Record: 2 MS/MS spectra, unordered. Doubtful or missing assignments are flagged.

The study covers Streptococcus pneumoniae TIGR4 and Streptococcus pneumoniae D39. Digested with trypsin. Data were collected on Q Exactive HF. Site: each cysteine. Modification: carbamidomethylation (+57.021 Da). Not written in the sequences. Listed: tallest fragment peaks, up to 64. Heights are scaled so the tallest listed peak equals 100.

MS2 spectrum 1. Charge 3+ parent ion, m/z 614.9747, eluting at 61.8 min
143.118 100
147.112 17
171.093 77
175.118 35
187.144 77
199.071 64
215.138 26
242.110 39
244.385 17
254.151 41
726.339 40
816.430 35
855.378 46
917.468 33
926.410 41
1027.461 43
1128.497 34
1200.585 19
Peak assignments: 175.12 = y1; 726.34 = y5; 855.38 = y6; 926.41 = y7; 1027.46 = y8; 1128.50 = y9; 816.43 = b9; 917.47 = b10; 254.15 = b3-H2O; 143.12 = a2; 187.14 = int. IT-CO; 215.14 = int. IT
Interpretation: GITITSAATTAQ(deam)WNNHR (85%); else something else (15%)
Formula: C78H123N25O27 | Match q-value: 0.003

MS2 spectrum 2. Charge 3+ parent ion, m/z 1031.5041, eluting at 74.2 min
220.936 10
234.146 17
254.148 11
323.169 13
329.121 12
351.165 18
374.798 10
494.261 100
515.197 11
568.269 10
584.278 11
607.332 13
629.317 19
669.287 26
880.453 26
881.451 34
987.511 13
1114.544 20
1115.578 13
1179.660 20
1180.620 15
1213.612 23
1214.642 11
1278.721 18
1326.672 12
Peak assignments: 234.15 = y2; 494.26 = y4; 1114.54 = y9; 1213.61 = y10; 607.33 = y10^2
Interpretation: GALSMANAGPNTN(deam)GSQFFIVQNQHLPYSK (30%); else GALSMANAGPNTNGSQFFIVQNQHLPYSK as its M+1 isotope (15%); else IYDRNGVPIAEDATSYNVYAVIDENYK (10%); else GALSMAN(deam)AGPNTNGSQFFIVQNQHLPYSK (5%); else something else (40%)